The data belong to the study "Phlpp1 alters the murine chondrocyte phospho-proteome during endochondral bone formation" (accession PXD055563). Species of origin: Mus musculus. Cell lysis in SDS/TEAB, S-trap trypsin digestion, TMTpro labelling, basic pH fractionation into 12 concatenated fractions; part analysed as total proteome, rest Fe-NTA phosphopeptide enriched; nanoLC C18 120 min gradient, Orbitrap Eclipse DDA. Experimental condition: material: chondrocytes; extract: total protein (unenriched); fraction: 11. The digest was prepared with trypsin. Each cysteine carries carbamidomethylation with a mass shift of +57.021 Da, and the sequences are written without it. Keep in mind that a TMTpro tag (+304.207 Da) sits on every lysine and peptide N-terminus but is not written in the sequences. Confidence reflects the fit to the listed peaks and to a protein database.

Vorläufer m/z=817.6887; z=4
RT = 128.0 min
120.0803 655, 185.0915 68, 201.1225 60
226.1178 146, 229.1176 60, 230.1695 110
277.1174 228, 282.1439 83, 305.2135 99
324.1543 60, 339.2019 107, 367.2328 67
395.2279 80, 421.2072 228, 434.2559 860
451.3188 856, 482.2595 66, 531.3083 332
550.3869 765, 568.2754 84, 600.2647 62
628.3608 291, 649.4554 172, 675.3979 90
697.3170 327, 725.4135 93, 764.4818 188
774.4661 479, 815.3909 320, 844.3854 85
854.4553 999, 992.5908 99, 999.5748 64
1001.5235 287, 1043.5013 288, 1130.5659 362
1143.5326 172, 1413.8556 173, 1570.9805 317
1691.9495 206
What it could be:
#1 EPPPEFEFIADPPSISAFDLDVVK [99%]
Mods: only the fixed ones; Elemental formula: C141[13C]14H233N27[15N]4O45; Calculated monoisotopic mass: 3266.7248 Da; Error: +0.3 ppm; Matched intensity: 76%; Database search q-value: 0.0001; Measured neutral mass: 3266.726 Da; Order taken from the database: F8-D11, P12-F18, D19-L20
Peak labels: 451.3188 = y(1); 550.3869 = y(2); 649.4554 = y(3); 764.4818 = y(4); 992.5908 = y(6); 1691.9495 = y(13); 434.2559 = b(1); 531.3083 = b(2); 628.3608 = b(3); 725.4135 = b(4); 854.4553 = b(5); 1001.5235 = b(6); 1130.5659 = b(7); 185.0915 = int PS; 201.1225 = int SI; 229.1176 = int DL; 277.1174 = int EF; 282.1439 = int PPS; 324.1543 = int PPE; 395.2279 = int PPSI; 421.2072 = int PPPE; 482.2595 = int PPSIS; 568.2754 = int PPPEF; 600.2647 = int PPEFE; 697.3170 = int PPPEFE; 120.0803 = imm. F; 305.2135 = cleaved tag